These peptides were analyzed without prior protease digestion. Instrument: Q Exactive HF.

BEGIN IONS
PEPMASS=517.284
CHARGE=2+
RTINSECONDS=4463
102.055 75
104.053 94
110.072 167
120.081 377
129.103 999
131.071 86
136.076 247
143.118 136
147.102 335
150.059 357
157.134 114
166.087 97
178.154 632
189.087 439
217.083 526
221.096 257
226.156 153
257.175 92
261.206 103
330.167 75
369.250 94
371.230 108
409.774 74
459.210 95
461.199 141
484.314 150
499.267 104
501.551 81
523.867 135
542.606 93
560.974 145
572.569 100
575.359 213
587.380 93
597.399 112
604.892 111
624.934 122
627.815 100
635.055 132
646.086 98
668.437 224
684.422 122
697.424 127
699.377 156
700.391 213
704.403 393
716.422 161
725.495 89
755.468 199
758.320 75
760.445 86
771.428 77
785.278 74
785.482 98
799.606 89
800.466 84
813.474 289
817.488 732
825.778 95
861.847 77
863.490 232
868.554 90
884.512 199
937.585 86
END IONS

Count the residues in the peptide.
Length: 9 residues.

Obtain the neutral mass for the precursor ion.
Applying (m/z − 1.00728) × 2 yields 1032.553 Da.

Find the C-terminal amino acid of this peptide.
The residue is methionine (M).

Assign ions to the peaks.
- y1+, 150.059
- y2+, 221.096
- y5+, 575.359
- y6+, 704.403
- y7+, 817.488
- b2+, 217.083
- b3+, 330.167
- b4+, 459.210
- b6+, 700.391
- b7+, 813.474
- b8+, 884.512
- y7-NH3+, 800.466
- a2+, 189.087
- a7+, 785.482
- int(IEK), 371.230
- int(IEKL), 484.314
- imm(E), 102.055
- imm(M), 104.053

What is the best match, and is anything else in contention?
{"SEIEKLLAM": 0.99}

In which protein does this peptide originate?
ADP-ribosylation factor-like protein 4A (ARL4A, P40617), residues 145 to 153.

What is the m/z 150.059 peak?
m/z 150.059 is assigned as y1+, that is, the last residue (M), charge 1+.